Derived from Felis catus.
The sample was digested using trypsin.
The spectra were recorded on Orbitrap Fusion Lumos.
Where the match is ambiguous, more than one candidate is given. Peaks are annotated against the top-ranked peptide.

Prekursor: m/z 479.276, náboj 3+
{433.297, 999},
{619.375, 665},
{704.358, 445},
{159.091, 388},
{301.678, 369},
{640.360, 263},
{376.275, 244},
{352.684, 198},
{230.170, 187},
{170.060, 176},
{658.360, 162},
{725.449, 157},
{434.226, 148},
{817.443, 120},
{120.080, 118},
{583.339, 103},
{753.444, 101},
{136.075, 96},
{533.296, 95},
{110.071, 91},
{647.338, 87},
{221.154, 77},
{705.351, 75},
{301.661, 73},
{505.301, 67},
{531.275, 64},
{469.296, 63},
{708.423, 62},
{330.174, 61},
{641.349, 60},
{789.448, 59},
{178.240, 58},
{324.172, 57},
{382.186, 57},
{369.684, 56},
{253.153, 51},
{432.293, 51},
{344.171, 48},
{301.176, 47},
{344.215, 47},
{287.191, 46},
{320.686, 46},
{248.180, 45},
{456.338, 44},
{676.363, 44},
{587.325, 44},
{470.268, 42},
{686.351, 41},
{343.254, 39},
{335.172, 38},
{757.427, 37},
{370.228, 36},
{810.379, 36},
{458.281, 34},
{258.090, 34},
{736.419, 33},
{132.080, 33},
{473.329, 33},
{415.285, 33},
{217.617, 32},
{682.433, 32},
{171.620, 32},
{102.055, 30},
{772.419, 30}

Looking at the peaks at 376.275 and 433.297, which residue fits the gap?
The gap is 57.022, which matches glycine (G), residue mass 57.021.

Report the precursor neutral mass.
1434.806 Da, which is the difference m/z − 1.00728 multiplied by 3.

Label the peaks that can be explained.
159.091	immonium W
230.170	whole tag
287.191	b1
301.678	y3-NH3(2+)
370.228	b2-CH4SO
376.275	y1
415.285	y2-H2O
433.297	y2
434.226	b2
469.296	b3-CH4SO
505.301	a3
533.296	b3
583.339	b4-CH4SO
619.375	y3
640.360	b5-CH4SO
647.338	b4
676.363	a5
686.351	b5-H2O
704.358	b5
753.444	b6-CH4SO
789.448	a6
817.443	b6

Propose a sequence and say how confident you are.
{"[+229.1629]-GM[+15.9949]VNGLWGK[+229.1629]": "99%"}

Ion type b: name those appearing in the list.
b1, b2, b3, b4, b5 and b6.

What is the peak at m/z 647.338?
That's b4 at m/z 647.338, in other words the first 4 residues (GMVN), charge 1+.

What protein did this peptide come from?
Globin A1 (GLNA1, M3WVZ4), residues 10 to 18.